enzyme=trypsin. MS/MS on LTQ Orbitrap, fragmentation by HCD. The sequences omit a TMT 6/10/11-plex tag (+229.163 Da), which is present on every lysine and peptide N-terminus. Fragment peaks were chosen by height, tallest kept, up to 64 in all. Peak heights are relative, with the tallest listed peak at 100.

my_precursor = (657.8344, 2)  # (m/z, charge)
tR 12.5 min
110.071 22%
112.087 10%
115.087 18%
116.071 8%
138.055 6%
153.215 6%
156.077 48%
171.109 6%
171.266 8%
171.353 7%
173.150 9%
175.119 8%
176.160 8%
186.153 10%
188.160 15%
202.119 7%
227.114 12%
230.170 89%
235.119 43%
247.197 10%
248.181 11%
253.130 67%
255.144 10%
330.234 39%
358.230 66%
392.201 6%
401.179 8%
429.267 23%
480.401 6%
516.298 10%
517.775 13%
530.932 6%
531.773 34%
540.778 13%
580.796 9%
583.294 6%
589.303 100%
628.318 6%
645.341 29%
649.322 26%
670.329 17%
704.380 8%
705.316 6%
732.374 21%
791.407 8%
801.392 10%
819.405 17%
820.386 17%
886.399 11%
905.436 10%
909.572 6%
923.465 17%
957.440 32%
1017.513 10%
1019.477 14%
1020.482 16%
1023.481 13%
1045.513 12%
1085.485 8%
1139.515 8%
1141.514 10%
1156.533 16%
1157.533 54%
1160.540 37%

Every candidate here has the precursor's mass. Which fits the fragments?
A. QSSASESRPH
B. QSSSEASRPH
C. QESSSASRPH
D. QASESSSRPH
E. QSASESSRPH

Answer: D

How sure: 0.99
Identified fragments: 110.071 is imm(H), 112.087 is imm(R-NH3), 156.077 is y1, 230.170 is whole tag, 235.119 is y2-H2O, 253.130 is y2, 330.234 is a1, 358.230 is b1, 392.201 is y3-NH3, 429.267 is b2, 516.298 is b3, 531.773 is b8++, 583.294 is y5, 628.318 is b4-NH3, 645.341 is b4, 649.322 is precursor-NH3++, 670.329 is y6, 704.380 is a5, 732.374 is b5, 791.407 is a6, 801.392 is b6-H2O, 819.405 is b6, 886.399 is y8, 957.440 is y9, 1045.513 is b8-NH3